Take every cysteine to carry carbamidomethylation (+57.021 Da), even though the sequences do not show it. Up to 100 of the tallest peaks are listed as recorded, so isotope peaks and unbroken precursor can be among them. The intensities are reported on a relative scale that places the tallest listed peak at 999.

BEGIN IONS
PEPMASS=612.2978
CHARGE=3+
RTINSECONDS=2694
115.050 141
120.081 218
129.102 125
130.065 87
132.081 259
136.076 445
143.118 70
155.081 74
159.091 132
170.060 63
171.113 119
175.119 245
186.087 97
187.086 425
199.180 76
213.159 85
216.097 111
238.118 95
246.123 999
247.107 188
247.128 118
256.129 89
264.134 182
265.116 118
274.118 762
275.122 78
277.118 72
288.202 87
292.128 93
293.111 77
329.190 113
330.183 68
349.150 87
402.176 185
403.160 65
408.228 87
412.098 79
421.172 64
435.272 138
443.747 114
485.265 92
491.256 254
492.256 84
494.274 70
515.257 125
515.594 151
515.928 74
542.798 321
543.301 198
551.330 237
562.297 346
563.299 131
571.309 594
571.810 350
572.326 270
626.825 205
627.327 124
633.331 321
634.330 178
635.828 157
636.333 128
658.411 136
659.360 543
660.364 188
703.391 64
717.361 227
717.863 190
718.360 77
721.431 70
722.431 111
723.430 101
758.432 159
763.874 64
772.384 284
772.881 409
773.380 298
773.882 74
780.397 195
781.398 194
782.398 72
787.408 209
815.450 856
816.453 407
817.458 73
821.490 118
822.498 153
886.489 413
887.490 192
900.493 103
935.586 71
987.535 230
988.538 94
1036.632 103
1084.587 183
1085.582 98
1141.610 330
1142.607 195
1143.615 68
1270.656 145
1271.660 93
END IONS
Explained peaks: 175.119 = y1 +R | 288.202 = y2 +L | 435.272 = y3 +F | 572.326 = y4 +H | 659.360 = y5 +S | 330.183 = y5(2+) | 758.432 = y6 +V | 815.450 = y7 +G | 408.228 = y7(2+) | 886.489 = y8 +A | 443.747 = y8(2+) | 987.535 = y9 +T | 494.274 = y9(2+) | 1084.587 = y10 +P | 542.798 = y10(2+) | 1141.610 = y11 +G | 571.309 = y11(2+) | 1270.656 = y12 +E | 635.828 = y12(2+) | 717.361 = y13(2+) +Y | 274.118 = b2 +SW | 402.176 = b3 +Q | 485.265 = y9-18(2+) | 562.297 = y11-18(2+) | 626.825 = y12-18(2+) | 772.384 = y14-18(2+) | 772.881 = y14-17(2+) | 246.123 = a2 | 155.081 = int GP | 238.118 = int GPT-18 | 256.129 = int GPT | 264.134 = int QY-28 | 265.116 = int YE-28 | 292.128 = int QY | 293.111 = int YE | 403.160 = int QYE-18 | 421.172 = int QYE | 120.081 = Imm-F | 136.076 = Imm-Y | 159.091 = Imm-W | 247.128 = a2 13C | 275.122 = b2 13C | 543.301 = y10(2+) 13C | 571.810 = y11(2+) 13C | 627.327 = y12-18(2+) 13C | 636.333 = y12(2+) 13C | 660.364 = y5 13C | 717.863 = y13(2+) 13C | 718.360 = y13(2+) 13C2 | 773.380 = y14-17(2+) 13C | 773.882 = y14-17(2+) 13C2 | 816.453 = y7 13C | 817.458 = y7 13C2 | 887.490 = y8 13C | 988.538 = y9 13C | 1085.582 = y10 13C | 1142.607 = y11 13C | 1143.615 = y11 13C2 | 1271.660 = y12 13C
Matches:
- SWQYEGPTAGVSHFLR, probability 0.99
Molecular formula: C84H119N23O24; Calculated mass: 1833.8798 Da; Explained intensity: 71%; Backbone bonds with an ion: 14 of 15; Measured neutral mass: 1833.872 Da; Order not fixed by the main ion series: S1-W2

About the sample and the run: Sample: Homo sapiens. Fragmentation = HCD.